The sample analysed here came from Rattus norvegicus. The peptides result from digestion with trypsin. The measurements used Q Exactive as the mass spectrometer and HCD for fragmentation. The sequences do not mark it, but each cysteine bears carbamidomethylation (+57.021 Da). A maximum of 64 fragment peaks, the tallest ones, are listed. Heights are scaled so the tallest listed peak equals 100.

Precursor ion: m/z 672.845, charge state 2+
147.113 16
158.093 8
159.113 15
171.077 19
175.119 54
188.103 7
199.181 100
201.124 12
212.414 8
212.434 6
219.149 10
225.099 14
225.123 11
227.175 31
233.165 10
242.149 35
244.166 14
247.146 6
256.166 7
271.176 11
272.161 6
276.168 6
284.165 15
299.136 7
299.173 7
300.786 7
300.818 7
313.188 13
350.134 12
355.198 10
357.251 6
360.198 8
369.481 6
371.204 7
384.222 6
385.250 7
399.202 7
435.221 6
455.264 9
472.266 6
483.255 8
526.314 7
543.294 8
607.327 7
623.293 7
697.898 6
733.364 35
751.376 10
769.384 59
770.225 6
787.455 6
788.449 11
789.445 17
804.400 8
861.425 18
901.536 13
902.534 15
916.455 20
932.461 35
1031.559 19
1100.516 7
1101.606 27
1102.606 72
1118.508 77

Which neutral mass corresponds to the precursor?
1343.675 Da, the result of (m/z minus 1.00728) times 2.

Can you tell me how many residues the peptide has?
It contains 12 residues.

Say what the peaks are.
199.181 a2+ | 1118.508 y10+ | 769.384 y7+ | 227.175 b2+ | 916.455 y8+ | 147.113 y1+ | 350.134 int. SDF | 751.376 y7-H2O+ | 543.294 y5+ | 371.204 y3+

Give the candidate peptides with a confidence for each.
#1 LISDFPEATSHK: 99%

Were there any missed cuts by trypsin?
It has none.

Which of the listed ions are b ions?
b2.

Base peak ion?
The signal at m/z 199.181 is annotated a2+: the first 2 residues (LI), charge 1+, minus CO.